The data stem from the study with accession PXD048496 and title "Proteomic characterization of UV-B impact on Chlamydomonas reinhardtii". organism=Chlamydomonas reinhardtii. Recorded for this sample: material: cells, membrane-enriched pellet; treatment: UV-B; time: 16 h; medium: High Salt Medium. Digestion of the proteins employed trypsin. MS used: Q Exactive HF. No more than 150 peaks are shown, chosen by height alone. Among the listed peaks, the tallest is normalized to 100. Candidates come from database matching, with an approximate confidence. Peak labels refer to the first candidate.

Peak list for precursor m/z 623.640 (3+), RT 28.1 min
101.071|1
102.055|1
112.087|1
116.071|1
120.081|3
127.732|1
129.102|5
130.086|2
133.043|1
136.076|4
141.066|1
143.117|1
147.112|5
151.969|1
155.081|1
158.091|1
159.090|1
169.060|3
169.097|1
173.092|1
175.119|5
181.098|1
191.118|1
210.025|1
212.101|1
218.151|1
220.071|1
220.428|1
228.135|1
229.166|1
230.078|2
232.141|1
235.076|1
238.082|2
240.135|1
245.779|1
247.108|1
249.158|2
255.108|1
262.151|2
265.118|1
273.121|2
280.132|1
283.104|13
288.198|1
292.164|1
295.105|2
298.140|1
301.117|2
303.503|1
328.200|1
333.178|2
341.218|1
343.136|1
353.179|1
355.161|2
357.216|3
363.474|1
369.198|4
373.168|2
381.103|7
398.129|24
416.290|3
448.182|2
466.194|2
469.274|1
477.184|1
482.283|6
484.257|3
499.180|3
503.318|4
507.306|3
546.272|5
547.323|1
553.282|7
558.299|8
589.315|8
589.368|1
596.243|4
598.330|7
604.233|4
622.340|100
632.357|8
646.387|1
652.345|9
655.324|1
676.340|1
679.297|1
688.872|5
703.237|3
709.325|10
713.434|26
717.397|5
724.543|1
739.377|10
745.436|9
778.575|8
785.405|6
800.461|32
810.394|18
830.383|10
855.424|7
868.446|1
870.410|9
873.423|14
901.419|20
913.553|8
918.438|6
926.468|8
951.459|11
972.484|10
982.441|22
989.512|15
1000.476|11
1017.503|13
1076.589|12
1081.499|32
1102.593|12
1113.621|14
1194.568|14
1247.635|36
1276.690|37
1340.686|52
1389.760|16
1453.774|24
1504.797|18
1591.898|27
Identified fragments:
102.055	a1
112.087	R-NH3 immonium
129.102	y1-H2O
130.086	y1-NH3
136.076	Y immonium
147.112	y1
169.060	b2-H2O
273.121	a3
283.104	b3-H2O
301.117	b3
357.216	internal-SGVI
398.129	b4-H2O
416.290	y4
503.318	y5
546.272	internal-REM[+15.9949]I
589.315	y10^2
632.357	y6
745.436	y7
830.383	b7-H2O
1113.621	y10-CH4SO
1276.690	y11-CH4SO
1340.686	y11
1453.774	y12
1504.797	y13-CH4SO
Candidates, best first: {"EGNDLYREM[+15.9949]IESGVIK": "confident"}
Formula: C79H129N21O29S
Theoretical neutral mass: 1867.8986 Da
Bond coverage: 9 of 15
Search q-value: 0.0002
Protein match: ATP synthase subunit beta, mitochondrial (ATP2, P38482)
Position in protein: 219-234
Organism: Chlamydomonas reinhardtii
Precursor neutral mass: 1867.898 Da
Order taken from the database: E1-N3, R7-M9, G13-I15